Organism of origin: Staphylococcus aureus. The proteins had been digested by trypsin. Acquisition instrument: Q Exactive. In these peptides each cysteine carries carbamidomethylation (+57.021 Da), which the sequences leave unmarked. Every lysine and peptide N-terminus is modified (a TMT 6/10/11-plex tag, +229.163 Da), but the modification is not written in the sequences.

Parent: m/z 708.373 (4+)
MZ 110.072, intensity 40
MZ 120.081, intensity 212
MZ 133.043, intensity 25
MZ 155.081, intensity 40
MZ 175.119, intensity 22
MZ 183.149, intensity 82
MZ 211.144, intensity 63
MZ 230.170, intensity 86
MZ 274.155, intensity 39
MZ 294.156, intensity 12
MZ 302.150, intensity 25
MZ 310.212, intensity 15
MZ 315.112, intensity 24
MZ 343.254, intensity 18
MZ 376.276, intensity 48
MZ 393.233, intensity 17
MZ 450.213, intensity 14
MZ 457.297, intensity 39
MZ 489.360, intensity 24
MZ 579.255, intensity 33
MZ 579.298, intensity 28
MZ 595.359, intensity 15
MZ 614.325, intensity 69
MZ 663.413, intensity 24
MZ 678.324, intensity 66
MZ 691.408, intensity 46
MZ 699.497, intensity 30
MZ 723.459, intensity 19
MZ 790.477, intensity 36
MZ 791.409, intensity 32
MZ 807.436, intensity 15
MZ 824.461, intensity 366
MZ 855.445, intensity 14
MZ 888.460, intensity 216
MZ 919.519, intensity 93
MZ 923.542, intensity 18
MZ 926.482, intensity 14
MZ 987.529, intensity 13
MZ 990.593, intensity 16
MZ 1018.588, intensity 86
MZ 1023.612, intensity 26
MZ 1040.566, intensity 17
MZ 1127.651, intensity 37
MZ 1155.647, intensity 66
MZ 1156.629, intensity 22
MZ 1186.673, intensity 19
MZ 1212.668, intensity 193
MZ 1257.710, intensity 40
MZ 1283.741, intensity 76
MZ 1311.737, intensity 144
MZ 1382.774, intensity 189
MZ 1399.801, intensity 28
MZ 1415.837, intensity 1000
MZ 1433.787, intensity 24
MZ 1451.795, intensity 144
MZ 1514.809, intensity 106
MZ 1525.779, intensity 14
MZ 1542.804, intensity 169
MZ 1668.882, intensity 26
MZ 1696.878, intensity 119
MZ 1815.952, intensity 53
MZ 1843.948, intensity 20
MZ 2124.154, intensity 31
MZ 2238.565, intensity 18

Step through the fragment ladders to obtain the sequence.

Precursor m/z = 708.373, charge = 4+, neutral mass = 2829.463 Da.

Starting from water plus a proton (19.018), the y series reads from the C-terminus:
y1 175.119: +156.101 = R
y3 450.213: +275.094 = possibly M(+15.99) + Q (order not shown)
y4 579.255: +129.042 = E
y5 678.324: +99.069 = V
y6 791.409: +113.085 = L/I
y7 888.460: +97.051 = P
y8 987.529: +99.069 = V
Difference between MH+ and the last y ion: 1842.94 = an unassigned stretch

b ladder (N-terminus first), start = proton (1.007):
b1 343.254: +342.247 = L/I with the terminal +229.16
b2 457.297: +114.043 = N
b4 691.408: +234.111 = possibly A + Y, or F + S, or H + P (order not shown)
b5 790.477: +99.069 = V
b6 919.519: +129.042 = E
b7 1018.588: +99.069 = V
b8 1155.647: +137.059 = H
b9 1212.668: +57.021 = G
b10 1311.737: +99.069 = V
b11 1382.774: +71.037 = A
b12 1542.804: +160.030 = C(+57.02)
b14 1696.878: +154.074 = possibly G + P (order not shown)
b15 1843.948: +147.070 = F

Partial sequence: LN{234.111}VEVHGVAC{154.074}FVPLVE{275.094}R. Any L could be I.

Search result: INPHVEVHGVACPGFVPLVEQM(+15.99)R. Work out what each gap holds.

234.111 = PH (calculated 234.112)
154.074 = PG (calculated 154.074)
275.094 = QM(+15.99) (calculated 275.094)
Calculated mass 2829.462 Da; observed 2829.463 Da.

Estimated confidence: 0.99
Assignments: 175.119 (y1); 450.213 (y3); 579.255 (y4); 678.324 (y5); 791.409 (y6); 888.460 (y7); 987.529 (y8); 343.254 (b1); 457.297 (b2); 691.408 (b4); 790.477 (b5); 919.519 (b6); 1018.588 (b7); 1155.647 (b8); 1212.668 (b9); 1311.737 (b10); 1382.774 (b11); 1542.804 (b12); 1696.878 (b14); 1843.948 (b15); 614.325 (y5-CH4SO); 824.461 (y7-CH4SO); 1525.779 (b12-NH3); 663.413 (a4); 990.593 (a7); 1127.651 (a8); 1283.741 (a10); 1514.809 (a12); 1668.882 (a14); 1815.952 (a15); 155.081 (PG internal); 183.149 (PL-CO internal); 211.144 (PL internal); 294.156 (VHG internal); 302.150 (PGF internal); 310.212 (VPL internal); 315.112 (CPG internal); 110.072 (Imm-H); 120.081 (Imm-F); 133.043 (Imm-C(cam)); 230.170 (tag ion)